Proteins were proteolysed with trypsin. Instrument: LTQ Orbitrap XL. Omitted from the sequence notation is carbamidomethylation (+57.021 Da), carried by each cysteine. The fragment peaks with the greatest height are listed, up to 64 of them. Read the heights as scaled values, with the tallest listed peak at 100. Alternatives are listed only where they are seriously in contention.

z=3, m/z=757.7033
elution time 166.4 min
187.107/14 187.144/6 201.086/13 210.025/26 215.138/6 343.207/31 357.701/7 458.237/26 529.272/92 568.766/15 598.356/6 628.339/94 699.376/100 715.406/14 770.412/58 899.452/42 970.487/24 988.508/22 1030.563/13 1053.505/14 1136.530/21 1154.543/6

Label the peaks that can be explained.
187.107 = y2 +PA; 343.207 = y3 +R; 458.237 = y4 +D; 628.339 = y6 +VA; 699.376 = y7 +A; 770.412 = y8 +A; 899.452 = y9 +E; 970.487 = y10 +A; 529.272 = b5; 1053.505 = b10; 1154.543 = b11 +T; 1136.530 = b11-H2O; 568.766 = b11-H2O²⁺; 201.086 = int AE

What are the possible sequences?
LACALHGQMATFAEAAVADRPA
Estimated confidence: very high, 99%

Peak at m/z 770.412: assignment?
The signal at m/z 770.412 corresponds to y8, namely the last 8 residues (AAVADRPA), charge 1+.

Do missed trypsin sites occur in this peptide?
Missed cleavages: none.

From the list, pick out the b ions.
b5, b10 and b11.